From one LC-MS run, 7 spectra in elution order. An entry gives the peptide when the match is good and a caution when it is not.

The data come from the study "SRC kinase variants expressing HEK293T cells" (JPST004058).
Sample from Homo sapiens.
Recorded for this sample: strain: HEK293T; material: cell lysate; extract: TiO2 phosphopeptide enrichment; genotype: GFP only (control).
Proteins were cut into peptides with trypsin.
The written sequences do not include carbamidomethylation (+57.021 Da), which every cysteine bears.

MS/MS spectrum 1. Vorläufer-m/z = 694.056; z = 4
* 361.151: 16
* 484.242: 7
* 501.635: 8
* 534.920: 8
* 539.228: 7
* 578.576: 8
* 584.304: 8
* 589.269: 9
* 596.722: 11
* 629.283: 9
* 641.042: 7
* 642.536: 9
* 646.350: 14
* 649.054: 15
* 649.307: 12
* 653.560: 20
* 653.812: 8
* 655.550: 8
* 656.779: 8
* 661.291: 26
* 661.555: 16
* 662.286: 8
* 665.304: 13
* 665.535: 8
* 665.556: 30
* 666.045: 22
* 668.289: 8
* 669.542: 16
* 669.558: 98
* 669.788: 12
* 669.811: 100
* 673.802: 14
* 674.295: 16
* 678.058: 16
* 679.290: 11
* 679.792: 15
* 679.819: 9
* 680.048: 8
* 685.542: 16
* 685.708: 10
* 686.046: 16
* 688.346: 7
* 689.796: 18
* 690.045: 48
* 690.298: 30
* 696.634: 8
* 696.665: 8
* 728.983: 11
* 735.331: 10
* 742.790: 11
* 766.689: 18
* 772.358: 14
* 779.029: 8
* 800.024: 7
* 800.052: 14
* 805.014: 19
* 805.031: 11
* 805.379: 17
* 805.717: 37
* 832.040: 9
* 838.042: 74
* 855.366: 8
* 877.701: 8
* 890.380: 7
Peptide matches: {"NM(ox)VDLVNTHHLHS(ph)SSDDEDDRLK": "less likely", "NM(ox)VDLVNTHHLHSS(ph)SDDEDDRLK": "less likely", "NM(ox)VDLVNTHHLHSSS(ph)DDEDDRLK": "less likely", "NM(ox)VDLVNT(ph)HHLHSSSDDEDDRLK": "less likely"}
The peaks do not settle the modification site.
Fragment annotation, assuming the first: 361.151 b3+, 578.576 y14+++, 589.269 b5+, 646.350 y5+, 669.558 p-H3PO4++++, 669.811 p-H3PO4++++ isotope, 678.058 p-CH4SO++++, 688.346 b6+, 689.796 p-NH3++++, 690.045 p-NH3++++ isotope, 690.298 p-NH3++++ 2nd isotope, 728.983 y18+++, 766.689 y19+++, 805.014 y20+++, 838.042 y21+++

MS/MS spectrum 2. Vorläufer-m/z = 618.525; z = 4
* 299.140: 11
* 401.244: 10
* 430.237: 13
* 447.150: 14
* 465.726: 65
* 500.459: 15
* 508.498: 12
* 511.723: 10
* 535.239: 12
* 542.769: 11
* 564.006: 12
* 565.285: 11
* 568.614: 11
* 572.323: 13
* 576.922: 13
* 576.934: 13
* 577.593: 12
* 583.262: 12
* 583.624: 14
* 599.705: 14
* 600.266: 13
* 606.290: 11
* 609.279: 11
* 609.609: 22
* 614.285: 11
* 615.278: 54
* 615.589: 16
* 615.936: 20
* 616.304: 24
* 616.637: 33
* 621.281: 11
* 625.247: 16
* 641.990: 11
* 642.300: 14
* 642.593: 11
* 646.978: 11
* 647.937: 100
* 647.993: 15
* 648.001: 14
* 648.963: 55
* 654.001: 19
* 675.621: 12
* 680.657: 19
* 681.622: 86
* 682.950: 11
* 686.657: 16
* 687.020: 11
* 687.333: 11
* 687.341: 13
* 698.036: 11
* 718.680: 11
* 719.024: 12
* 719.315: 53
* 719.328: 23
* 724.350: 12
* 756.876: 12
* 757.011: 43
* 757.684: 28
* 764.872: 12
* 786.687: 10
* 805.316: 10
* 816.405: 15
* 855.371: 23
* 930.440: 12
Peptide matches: {"DSLIT(ph)PHVSRSST(ph)PRESPCGK": "less likely", "DS(ph)LITPHVSRSST(ph)PRESPCGK": "less likely", "DS(ph)LIT(ph)PHVSRSSTPRESPCGK": "less likely", "DSLIT(ph)PHVS(ph)RSSTPRESPCGK": "less likely"}
The peaks do not settle the modification site.
Fragment annotation, assuming the first: 430.237 internal VSRS, 465.726 y8++, 621.281 y16+++, 681.622 y17+++, 719.315 y18+++, 757.011 y19+++, 930.440 y8+

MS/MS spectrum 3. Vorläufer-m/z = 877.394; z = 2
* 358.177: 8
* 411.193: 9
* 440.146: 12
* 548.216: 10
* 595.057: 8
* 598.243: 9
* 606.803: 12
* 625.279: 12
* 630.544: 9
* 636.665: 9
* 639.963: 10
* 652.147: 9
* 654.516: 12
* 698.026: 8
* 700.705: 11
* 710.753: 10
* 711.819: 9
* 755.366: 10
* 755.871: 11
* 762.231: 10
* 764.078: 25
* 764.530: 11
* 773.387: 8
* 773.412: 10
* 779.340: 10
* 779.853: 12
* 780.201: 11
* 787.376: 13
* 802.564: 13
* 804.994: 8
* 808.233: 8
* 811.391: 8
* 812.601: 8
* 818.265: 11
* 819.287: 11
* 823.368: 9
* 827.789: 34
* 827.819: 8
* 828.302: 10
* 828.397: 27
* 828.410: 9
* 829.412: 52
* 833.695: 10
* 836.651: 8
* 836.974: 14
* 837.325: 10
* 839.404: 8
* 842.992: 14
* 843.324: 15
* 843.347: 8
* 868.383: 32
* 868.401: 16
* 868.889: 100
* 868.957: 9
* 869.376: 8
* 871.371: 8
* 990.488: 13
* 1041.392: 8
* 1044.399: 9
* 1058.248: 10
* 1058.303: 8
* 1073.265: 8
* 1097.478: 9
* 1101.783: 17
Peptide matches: {"EDNTVVDIGSS(ph)PERR": "about even", "EDNTVVDIGS(ph)SPERR": "less likely"}
The peaks do not settle the modification site.
Fragment annotation, assuming the first: 755.366 y13++, 755.871 y13++ isotope, 828.397 p-H3PO4++, 868.383 y7+, 868.401 b8-H2O+, 868.889 p-NH3++, 869.376 b8-NH3+

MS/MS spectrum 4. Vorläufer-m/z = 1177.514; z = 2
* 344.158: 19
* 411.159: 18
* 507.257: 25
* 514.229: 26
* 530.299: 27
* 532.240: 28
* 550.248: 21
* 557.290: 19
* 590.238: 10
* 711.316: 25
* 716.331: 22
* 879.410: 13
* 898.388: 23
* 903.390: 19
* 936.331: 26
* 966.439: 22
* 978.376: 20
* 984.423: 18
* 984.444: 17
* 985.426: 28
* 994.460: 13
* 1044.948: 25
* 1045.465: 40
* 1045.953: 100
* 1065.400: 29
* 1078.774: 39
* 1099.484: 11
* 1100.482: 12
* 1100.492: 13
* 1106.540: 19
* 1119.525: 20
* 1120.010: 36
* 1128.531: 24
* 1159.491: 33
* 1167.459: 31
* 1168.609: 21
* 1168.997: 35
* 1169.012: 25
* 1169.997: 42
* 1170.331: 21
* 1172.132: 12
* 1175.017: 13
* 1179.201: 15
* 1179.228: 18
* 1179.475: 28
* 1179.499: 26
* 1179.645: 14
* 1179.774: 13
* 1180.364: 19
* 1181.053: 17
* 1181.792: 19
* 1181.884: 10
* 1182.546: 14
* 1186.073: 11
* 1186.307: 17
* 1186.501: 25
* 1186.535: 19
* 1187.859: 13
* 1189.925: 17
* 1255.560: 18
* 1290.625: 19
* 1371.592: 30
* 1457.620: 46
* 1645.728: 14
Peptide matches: {"YTPTSPSYSPSSPEYTPTS(ph)PK": "about even", "YTPTSPSYSPSSPEYT(ph)PTSPK": "less likely", "YTPTSPSYSPSSPEY(ph)TPTSPK": "less likely", "YTPTSPSYSPSSPEYTPT(ph)SPK": "less likely"}
The peaks do not settle the modification site.
Fragment annotation, assuming the first: 344.158 b3-H2O+, 411.159 y3+, 532.240 b5-H2O+, 550.248 b5+, 716.331 b7-H2O+, 966.439 b9-H2O+, 984.423 b9+, 1045.465 y19++, 1099.484 y9+, 1100.482 y9+ isotope, 1100.492 y9+ isotope, 1128.531 p-H3PO4++, 1168.997 p-NH3++, 1186.501 y10+, 1255.560 b12+, 1457.620 y13+

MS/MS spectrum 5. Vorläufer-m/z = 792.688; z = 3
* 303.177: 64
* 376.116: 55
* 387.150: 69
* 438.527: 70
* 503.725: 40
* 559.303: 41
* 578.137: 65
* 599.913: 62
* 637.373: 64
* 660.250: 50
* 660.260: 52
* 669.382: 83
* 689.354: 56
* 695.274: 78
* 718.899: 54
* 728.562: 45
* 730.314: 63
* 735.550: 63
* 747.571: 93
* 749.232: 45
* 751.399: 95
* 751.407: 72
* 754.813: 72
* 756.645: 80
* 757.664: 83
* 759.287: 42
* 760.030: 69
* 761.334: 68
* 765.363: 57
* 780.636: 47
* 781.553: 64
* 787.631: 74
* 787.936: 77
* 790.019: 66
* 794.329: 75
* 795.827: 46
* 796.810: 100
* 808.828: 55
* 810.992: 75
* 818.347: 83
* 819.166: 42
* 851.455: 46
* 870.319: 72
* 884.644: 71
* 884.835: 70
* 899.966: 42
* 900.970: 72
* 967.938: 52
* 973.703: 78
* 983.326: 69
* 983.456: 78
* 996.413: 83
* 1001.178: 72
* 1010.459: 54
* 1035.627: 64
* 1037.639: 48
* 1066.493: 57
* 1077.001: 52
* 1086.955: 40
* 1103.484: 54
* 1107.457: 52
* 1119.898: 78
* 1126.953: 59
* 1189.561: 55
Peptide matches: {"RS(ph)SS(ph)PAELDLKDDLQQTQGK": "about even", "RSS(ph)S(ph)PAELDLKDDLQQTQGK": "less likely", "RS(ph)S(ph)SPAELDLKDDLQQTQGK": "less likely"}
The peaks do not settle the modification site.
Fragment annotation, assuming the first: 578.137 b4+, 689.354 y6+, 751.399 y13++, 760.030 p-H3PO4+++, 899.966 y16++, 983.456 y17++, 1066.493 b19-H3PO4++, 1086.955 b18++

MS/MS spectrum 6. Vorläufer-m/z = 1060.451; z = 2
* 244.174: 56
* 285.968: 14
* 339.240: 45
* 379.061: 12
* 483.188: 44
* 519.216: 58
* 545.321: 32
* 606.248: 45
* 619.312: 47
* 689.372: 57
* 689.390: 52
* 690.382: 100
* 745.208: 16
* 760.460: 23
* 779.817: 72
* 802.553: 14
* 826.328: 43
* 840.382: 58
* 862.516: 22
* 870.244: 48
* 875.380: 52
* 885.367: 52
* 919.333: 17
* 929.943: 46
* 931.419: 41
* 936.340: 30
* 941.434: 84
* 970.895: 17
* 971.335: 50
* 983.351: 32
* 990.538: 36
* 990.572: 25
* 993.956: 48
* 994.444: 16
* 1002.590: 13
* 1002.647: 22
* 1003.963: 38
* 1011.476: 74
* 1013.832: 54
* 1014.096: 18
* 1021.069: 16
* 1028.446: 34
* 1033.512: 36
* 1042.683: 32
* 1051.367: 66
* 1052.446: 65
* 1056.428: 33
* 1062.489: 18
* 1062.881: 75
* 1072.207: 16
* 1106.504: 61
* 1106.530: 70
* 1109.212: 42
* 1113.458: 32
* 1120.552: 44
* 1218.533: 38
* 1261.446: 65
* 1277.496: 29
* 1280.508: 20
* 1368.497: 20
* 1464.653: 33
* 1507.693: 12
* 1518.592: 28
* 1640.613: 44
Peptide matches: {"EELM(ox)S(ph)SDLEETAGSTSIPK": "less likely", "EELM(ox)SSDLEET(ph)AGSTSIPK": "less likely", "EELM(ox)SS(ph)DLEETAGSTSIPK": "less likely", "EELM(ox)SSDLEETAGS(ph)TSIPK": "less likely"}
The peaks do not settle the modification site.
Fragment annotation, assuming the first: 339.240 y3-H2O+, 519.216 b4+, 545.321 y5+, 689.390 y7+, 870.244 b7-H2O+, 931.419 y17++, 983.351 b8-H2O+, 1011.476 p-H3PO4++

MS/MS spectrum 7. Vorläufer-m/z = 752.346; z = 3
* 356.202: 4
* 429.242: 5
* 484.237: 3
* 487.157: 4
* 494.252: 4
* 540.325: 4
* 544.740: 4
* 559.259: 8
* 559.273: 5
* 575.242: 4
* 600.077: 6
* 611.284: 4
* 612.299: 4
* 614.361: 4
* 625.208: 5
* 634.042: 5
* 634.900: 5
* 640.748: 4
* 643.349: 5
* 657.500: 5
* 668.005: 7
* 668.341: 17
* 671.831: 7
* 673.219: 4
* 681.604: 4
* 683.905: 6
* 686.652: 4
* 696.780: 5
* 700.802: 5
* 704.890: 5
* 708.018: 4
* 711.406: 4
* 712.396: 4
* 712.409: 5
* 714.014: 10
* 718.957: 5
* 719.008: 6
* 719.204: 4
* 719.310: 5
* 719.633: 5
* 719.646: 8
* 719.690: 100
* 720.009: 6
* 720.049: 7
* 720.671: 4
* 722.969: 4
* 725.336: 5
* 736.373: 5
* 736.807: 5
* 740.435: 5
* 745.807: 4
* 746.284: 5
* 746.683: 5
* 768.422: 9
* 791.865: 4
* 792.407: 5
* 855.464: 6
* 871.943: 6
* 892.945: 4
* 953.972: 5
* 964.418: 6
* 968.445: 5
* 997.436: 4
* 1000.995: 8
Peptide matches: {"SS(ph)PYGTLKPEEMSGPGLAEPK": "about even", "S(ph)SPYGTLKPEEMSGPGLAEPK": "less likely", "SSPY(ph)GTLKPEEMSGPGLAEPK": "less likely"}
The peaks do not settle the modification site.
Fragment annotation, assuming the first: 356.202 y7++, 484.237 internal KPEE, 575.242 b6-H3PO4+, 614.361 y6+, 673.219 b6+, 700.802 b12++, 711.406 y7+, 719.690 p-H3PO4+++, 746.683 p-NH3+++, 768.422 y8+, 855.464 y9+, 892.945 b18-H3PO4++, 997.436 b19-H2O++, 1000.995 y19++